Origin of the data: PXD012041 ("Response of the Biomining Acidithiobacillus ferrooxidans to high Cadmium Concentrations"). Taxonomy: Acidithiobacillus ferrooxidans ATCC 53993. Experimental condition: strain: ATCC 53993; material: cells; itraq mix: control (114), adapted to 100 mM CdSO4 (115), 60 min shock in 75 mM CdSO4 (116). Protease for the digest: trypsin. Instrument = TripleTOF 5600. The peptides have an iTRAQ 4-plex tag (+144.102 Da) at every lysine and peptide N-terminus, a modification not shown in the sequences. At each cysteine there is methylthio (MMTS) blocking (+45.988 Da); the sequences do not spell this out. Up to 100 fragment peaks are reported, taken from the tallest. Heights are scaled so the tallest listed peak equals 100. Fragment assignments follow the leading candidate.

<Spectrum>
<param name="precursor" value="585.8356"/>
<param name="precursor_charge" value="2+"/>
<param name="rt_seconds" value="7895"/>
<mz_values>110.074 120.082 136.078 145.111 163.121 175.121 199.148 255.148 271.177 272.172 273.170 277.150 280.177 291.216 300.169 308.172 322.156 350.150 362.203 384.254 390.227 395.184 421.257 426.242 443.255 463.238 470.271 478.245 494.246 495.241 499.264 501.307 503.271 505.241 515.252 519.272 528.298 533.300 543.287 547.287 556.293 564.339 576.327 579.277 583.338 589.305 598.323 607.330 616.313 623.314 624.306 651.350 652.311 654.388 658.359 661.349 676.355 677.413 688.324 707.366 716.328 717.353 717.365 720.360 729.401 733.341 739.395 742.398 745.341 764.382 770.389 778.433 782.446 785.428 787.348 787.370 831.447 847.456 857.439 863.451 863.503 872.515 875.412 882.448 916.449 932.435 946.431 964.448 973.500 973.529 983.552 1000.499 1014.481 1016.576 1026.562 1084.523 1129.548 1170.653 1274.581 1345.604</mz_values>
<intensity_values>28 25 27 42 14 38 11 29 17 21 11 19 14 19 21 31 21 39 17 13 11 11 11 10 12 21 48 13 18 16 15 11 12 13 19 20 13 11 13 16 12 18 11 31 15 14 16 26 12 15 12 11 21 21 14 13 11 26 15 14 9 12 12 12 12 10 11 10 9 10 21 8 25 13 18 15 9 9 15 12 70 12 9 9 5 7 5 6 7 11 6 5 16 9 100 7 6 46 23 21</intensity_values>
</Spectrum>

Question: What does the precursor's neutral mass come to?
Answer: 1169.657 Da. Working: subtract the proton mass 1.00728 from the m/z, then multiply by 2.

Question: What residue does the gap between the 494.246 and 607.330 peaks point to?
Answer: The gap is 113.084, which matches leucine or isoleucine (L/I), residue mass 113.084.

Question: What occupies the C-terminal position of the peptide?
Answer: Arginine, i.e. R.

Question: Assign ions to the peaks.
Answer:
863.503,y6
175.121,y1
308.172,b1
607.330,b3
770.389,b4
494.246,b2
564.339,y4
271.177,y2-17
280.177,a1
384.254,y3-17
742.398,a4

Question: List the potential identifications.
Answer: YWIYLIR - 95%

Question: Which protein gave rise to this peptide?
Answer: Heterodisulfide reductase subunit C (DN052_09110, A0A2W1KDP0), residues 86 to 92 (not unique: other genes encoding it, 1).